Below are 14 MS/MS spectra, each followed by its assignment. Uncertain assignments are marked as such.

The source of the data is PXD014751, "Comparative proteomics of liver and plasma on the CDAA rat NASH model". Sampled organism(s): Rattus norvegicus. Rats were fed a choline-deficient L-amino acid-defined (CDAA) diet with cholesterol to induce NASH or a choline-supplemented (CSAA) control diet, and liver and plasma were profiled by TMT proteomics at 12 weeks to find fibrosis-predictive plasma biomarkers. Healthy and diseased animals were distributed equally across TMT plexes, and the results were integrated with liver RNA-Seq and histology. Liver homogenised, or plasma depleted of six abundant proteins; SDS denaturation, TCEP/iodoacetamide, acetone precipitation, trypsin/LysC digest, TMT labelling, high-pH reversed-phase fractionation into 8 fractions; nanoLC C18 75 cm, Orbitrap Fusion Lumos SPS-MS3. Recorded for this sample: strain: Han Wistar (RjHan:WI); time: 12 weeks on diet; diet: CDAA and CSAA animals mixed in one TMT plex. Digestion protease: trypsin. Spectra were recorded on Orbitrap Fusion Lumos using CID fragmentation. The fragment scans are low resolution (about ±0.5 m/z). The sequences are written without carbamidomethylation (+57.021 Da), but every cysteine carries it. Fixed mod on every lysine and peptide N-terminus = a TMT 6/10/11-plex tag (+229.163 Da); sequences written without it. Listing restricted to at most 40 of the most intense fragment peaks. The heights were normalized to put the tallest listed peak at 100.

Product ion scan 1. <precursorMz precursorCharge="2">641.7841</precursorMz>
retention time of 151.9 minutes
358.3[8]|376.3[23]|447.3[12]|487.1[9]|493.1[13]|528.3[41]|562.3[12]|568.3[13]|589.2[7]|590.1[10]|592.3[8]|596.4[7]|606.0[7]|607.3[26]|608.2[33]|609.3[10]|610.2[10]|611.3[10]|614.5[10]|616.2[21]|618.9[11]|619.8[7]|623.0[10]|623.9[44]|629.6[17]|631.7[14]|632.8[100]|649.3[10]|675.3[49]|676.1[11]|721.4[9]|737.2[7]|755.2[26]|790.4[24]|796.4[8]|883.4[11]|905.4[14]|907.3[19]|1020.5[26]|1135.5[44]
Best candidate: QGLFDDDDE (prob. 99%)
Modified residues: only the fixed ones
Formula: C51[13C]4H80N11[15N]O23
Bond coverage: 7 of 8
Observed mass: 1281.554 Da
Explained peaks:
ion	m/z
b1	358.3
y4	493.1
b3	528.3
y5	608.2
y5 iso1	609.3
prec-H2O++	632.8
b4	675.3
b4 iso1	676.1
y6-H2O	737.2
y6	755.2
b5	790.4
b6	905.4
y8-H2O	907.3
b7	1020.5
b8	1135.5

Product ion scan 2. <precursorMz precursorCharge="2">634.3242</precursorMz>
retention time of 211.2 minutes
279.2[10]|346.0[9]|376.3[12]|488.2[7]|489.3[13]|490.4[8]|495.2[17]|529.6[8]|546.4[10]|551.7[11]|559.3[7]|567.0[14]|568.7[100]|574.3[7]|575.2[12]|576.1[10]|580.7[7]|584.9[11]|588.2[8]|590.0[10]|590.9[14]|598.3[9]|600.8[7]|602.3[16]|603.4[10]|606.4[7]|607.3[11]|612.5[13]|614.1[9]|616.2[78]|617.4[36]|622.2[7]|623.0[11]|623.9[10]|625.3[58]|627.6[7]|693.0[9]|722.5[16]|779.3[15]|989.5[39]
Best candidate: EESFGPIM[Oxidation]I (prob. 99%)
Modified residues: oxidation on M8
Formula: C54[13C]4H91N10[15N]O18S
Bond coverage: 5 of 8
Observed mass: 1266.634 Da
Explained peaks:
ion	m/z
y2	279.2
b2	488.2
y4	489.3
y5	546.4
b3	575.2
prec-H2O++	625.3
b4	722.5
b5	779.3
b7	989.5

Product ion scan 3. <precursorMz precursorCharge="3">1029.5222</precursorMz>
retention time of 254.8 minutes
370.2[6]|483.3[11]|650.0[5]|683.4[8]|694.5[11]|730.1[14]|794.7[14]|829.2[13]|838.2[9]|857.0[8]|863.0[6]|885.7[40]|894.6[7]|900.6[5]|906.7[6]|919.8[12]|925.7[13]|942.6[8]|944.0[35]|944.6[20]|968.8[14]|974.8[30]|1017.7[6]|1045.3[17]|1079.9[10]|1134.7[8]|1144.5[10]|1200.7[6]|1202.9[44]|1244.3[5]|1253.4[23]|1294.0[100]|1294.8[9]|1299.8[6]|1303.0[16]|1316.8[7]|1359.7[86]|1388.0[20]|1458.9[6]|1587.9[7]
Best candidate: TGPAATTLSDTAAAESLVDSSEVTVIGFF (prob. 90%)
Modified residues: only the fixed ones
Formula: C133[13C]4H217N30[15N]O49
Bond coverage: 15 of 28
Protein match: Protein disulfide-isomerase (P4hb, P04785)
Observed mass: 3085.545 Da
Explained peaks:
ion	m/z
y4	483.3
y6	683.4
b13++	694.5
b14++	730.1
b15++	794.7
b16-H2O++ or b7	829.2
b16++	838.2
b17-H2O++	885.7
b17++	894.6
b8	942.6
b18++	944.0
b20++	1045.3
b21-H2O++	1079.9
b10	1144.5
y11	1200.7
b23++	1202.9
b24-H2O++	1244.3
b24++	1253.4
b25-H2O++	1294.0
y12	1299.8
b25++	1303.0
b12	1316.8
b26++	1359.7
b27++	1388.0
b14	1458.9
b15	1587.9

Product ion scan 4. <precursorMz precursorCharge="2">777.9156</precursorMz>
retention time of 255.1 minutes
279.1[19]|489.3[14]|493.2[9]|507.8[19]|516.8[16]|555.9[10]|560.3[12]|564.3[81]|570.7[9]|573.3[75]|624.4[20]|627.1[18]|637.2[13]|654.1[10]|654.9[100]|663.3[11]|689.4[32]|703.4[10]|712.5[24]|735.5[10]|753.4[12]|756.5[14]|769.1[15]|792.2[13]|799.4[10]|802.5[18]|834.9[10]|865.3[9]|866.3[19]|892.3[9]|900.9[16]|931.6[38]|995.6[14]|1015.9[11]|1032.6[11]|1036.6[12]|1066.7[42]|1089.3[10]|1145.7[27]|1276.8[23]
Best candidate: SMAAVLETLYDL (prob. 99%)
Modified residues: only the fixed ones
Formula: C67[13C]4H116N13[15N]O22S
Bond coverage: 6 of 11
Protein match: Glycogen debranching enzyme (Agl, A6HVA9)
Observed mass: 1553.817 Da
Explained peaks:
ion	m/z
y5	624.4
b5	689.4
y6	753.4
prec-H2O++	769.1
b6	802.5
b7	931.6
b8	1032.6
y9	1036.6
b9	1145.7

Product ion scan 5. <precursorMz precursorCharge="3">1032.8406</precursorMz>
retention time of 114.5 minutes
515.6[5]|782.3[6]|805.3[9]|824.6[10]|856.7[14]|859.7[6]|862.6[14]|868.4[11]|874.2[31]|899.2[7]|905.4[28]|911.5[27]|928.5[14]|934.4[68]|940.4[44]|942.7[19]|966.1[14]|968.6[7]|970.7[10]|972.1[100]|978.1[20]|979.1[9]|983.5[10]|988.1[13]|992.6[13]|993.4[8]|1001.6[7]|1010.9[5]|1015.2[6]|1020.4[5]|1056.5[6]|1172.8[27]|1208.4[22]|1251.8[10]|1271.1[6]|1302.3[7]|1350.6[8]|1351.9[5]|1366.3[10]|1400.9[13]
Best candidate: RAVANCQAAQGQYVHTGSSGAASTQSLF (prob. 90%)
Modified residues: only the fixed ones
Formula: C127[13C]4H207N40[15N]O44S
Bond coverage: 12 of 27
Protein match: Fructose-bisphosphate aldolase B (Aldob, P00884)
Observed mass: 3095.500 Da
Explained peaks:
ion	m/z
b7++	515.6
b21+++	782.3
y8 or b13++	824.6
b14++	874.2
b25+++	911.5
b26+++	940.4
b15++	942.7
y10	968.6
b27+++	978.1
a7	1001.6
b21++	1172.8
b22++	1208.4
b23++	1251.8
y25++	1271.1
b24++	1302.3
y14	1350.6
b25++	1366.3
b26-H2O++	1400.9

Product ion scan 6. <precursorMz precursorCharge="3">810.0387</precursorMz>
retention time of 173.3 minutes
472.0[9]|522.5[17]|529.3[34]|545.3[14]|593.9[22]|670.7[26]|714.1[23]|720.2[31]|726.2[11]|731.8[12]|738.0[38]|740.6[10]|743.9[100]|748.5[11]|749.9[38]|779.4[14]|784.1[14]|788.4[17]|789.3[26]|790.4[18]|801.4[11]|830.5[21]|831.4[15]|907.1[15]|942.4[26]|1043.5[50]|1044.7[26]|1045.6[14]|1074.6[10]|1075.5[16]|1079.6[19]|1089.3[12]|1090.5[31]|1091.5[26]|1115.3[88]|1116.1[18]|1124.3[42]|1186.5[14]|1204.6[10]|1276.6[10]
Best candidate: SEGYLYTPQASSAEVEM[Oxidation]SAY (prob. 60%) / another sequence or form (prob. 40%)
Observed mass: 2427.094 Da
Explained peaks:
ion	m/z
b10++	670.7
b11++	714.1
b12-H2O++	748.5
b5	779.4
b13-H2O++	784.1
b15++	907.1
b6	942.4
b7	1043.5
b7 iso1	1044.7
b18-H2O++	1079.6
y10	1089.3
b19-H2O++	1115.3
b19++	1124.3

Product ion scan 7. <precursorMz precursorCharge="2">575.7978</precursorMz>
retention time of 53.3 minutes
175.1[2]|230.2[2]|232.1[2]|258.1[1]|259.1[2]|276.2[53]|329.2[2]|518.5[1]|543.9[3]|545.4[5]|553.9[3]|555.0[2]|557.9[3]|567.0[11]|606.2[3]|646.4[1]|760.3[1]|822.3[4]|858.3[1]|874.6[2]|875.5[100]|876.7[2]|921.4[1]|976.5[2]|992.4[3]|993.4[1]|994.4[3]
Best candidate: VSETNDTR (prob. 99%)
Modified residues: only the fixed ones
Formula: C43[13C]4H80N13[15N]O19
Bond coverage: 5 of 7
Observed mass: 1149.581 Da
Explained peaks:
ion	m/z
y1	175.1
y2-NH3	259.1
y2	276.2
b1	329.2
b3	545.4
prec-H2O++	567.0
y5	606.2
b4	646.4
y7	822.3
b6	875.5
b7	976.5

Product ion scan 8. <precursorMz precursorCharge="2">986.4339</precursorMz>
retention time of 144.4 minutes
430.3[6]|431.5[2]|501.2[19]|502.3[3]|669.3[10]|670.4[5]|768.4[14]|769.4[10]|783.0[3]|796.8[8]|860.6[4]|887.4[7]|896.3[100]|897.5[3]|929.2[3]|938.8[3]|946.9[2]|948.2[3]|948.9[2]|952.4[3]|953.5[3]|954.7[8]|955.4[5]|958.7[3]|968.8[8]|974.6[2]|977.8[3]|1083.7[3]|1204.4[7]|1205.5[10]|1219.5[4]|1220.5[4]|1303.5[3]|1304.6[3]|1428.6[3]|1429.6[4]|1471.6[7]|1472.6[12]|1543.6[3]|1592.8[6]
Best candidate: EAAPAVGEEDDDYQAY (prob. 90%)
Modified residues: only the fixed ones
Formula: C82[13C]4H123N18[15N]O34
Bond coverage: 7 of 15
Protein match: Zinc finger, SWIM-type containing 8 (Zswim8, A0A8I6B124)
Observed mass: 1970.853 Da
Explained peaks:
ion	m/z
b2	430.3
b2 iso1	431.5
b3	501.2
b3 iso1	502.3
b5	669.3
b5 iso1	670.4
b6	768.4
b8	954.7
b9	1083.7
y10	1204.4
y11	1303.5
b12	1428.6
y13	1471.6

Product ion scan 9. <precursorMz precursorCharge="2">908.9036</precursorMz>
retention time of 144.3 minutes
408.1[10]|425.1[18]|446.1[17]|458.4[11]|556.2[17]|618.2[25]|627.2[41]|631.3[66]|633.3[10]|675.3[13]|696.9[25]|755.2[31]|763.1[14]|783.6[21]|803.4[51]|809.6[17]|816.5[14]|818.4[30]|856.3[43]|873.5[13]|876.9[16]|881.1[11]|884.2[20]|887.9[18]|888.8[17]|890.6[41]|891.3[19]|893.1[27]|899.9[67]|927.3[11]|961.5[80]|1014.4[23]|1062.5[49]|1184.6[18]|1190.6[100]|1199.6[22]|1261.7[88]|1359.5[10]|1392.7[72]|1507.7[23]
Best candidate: DLCGQSATQAMDQY (prob. 99%)
Modified residues: only the fixed ones
Formula: C71[13C]4H118N19[15N]O28S2
Bond coverage: 11 of 13
Protein match: Vitamin D-binding protein (Gc, P04276)
Observed mass: 1815.793 Da
Explained peaks:
ion	m/z
y3-NH3	408.1
y3	425.1
b2	458.4
y4	556.2
b3	618.2
y5	627.2
b4	675.3
y6	755.2
b5	803.4
y7	856.3
b6-NH3	873.5
b6	890.6
prec-H2O++	899.9
y8	927.3
b7	961.5
y9	1014.4
b8	1062.5
b9	1190.6
y11	1199.6
b10	1261.7
y12	1359.5
b11	1392.7
b12	1507.7

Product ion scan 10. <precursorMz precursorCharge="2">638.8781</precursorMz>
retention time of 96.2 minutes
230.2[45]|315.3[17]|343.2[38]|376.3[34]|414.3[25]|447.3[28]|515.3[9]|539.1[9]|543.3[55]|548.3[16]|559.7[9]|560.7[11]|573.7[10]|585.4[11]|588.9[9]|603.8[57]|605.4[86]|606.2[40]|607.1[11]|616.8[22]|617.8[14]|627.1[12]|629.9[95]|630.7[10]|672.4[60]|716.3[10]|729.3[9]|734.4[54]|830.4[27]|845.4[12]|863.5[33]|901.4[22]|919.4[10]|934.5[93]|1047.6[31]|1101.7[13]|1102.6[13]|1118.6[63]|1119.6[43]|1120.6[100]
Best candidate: LAEEGTAK (prob. 99%)
Modified residues: only the fixed ones
Formula: C50[13C]8H99N11[15N]2O18
Bond coverage: 7 of 7
Protein match: N-acetylgalactosamine kinase (Galk2, Q5XIG6)
Observed mass: 1275.742 Da
Explained peaks:
ion	m/z
a1	315.3
b1	343.2
y1	376.3
b2	414.3
y2	447.3
a3	515.3
b3	543.3
y3	548.3
y4	605.4
y4 iso1	606.2
prec-H2O++	629.9
b4	672.4
y5-H2O	716.3
b5	729.3
y5	734.4
b6	830.4
y6-H2O	845.4
y6	863.5
b7	901.4
y7	934.5

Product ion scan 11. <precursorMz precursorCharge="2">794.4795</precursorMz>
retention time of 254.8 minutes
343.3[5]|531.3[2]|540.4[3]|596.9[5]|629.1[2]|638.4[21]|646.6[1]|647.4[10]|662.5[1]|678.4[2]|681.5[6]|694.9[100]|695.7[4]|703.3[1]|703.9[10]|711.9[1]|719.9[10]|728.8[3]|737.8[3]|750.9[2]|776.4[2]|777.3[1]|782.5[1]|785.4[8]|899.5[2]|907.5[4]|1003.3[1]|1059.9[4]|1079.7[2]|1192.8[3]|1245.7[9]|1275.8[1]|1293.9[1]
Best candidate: LPAGLPTSLLTLY (prob. 90%)
Modified residues: only the fixed ones
Formula: C73[13C]4H127N14[15N]O20
Bond coverage: 4 of 12
Protein match: Lumican (Lum, P51886)
Observed mass: 1586.944 Da
Explained peaks:
ion	m/z
b1	343.3
a4	540.4
b5	681.5
prec-H2O++	785.4
y8	907.5
b9	1079.7
b10	1192.8
y12	1245.7
b11-H2O	1275.8

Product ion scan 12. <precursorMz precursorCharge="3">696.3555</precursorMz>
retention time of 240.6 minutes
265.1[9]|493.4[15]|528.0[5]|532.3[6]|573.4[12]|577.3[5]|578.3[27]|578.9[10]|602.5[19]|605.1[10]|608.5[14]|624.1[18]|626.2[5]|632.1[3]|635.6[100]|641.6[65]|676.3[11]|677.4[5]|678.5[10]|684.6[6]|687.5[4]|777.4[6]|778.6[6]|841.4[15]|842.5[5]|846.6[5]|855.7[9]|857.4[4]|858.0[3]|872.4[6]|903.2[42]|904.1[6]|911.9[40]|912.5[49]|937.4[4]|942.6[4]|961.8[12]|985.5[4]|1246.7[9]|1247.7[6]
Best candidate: EIAAEELCTPPDPGLVF (prob. 90%)
Modified residues: only the fixed ones
Formula: C91[13C]4H148N19[15N]O30S
Bond coverage: 8 of 16
Protein match: Zinc phosphodiesterase ELAC protein 2 (Elac2, Q8CGS5)
Observed mass: 2086.045 Da
Explained peaks:
ion	m/z
y2	265.1
b7++	493.4
y5	532.3
b8++	573.4
b9++	624.1
b12++	778.6
y8	841.4
y8 iso1	842.5
b14-H2O++	846.6
b14++	855.7
b6	872.4
b15-H2O++	903.2
b15++	911.9
y9	942.6
b16++	961.8
b7	985.5
b9	1246.7
b9 iso1	1247.7

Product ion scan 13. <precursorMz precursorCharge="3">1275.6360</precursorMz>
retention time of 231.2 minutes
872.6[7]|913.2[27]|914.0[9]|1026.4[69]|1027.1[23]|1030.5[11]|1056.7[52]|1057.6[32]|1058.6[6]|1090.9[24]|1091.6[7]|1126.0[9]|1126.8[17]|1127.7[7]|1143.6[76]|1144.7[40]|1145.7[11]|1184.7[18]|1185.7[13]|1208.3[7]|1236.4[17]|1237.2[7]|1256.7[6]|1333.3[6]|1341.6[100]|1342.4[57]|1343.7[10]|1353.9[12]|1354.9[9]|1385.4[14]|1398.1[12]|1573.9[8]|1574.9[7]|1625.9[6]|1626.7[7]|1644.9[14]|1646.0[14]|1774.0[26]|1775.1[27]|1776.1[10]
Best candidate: EGSLGDELLPLGYAEPEPQ[Deamidated]EGASAGAPSPTLDLASR (prob. 55%) / EGSLGDELLPLGYAEPEPQEGASAGAPSPTLDLASR at M+1 (prob. 10%) / another sequence or form (prob. 35%)
Deamidation and a 13C precursor both add about 1 Da.
Observed mass: 3823.886 Da
Explained peaks (first sequence):
ion	m/z
y8	872.6
y21++	1026.4
b8	1030.5
y10	1056.7
y10 iso1	1057.6
y22++	1090.9
y23++	1126.8
b9	1143.6
b9 iso1	1144.7
y12	1184.7
y12 iso1	1185.7
y24++	1208.3
y27++	1341.6
b11	1353.9
b11 iso1	1354.9
b26++	1385.4
y28++	1398.1
b13	1573.9
b13 iso1	1574.9
b14	1644.9
b14 iso1	1646.0
b15	1774.0
b15 iso1	1775.1

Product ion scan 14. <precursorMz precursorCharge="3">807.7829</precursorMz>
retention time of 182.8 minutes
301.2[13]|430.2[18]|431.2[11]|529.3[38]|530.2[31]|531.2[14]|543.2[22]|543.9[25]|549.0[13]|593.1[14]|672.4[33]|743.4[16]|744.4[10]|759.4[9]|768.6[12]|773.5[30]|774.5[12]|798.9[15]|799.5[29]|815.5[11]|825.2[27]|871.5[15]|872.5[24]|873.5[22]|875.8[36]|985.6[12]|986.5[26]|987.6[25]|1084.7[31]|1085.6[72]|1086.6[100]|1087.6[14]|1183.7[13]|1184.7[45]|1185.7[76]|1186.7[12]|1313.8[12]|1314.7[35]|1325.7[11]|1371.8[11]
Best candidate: VN[Deamidated]AGDQPGADLGPLITPQAK (prob. 50%) / VNAGDQ[Deamidated]PGADLGPLITPQAK (prob. 10%) / another sequence or form (prob. 40%)
The site of the modification is ambiguous.
Observed mass: 2420.327 Da
Explained peaks (first sequence):
ion	m/z
a1	301.2
y8++	549.0
y4	672.4
b14-H2O++	759.4
b14++	768.6
y5	773.5
y5 iso1	774.5
b6	815.5
b15++	825.2
b16++	875.8
b12	1325.7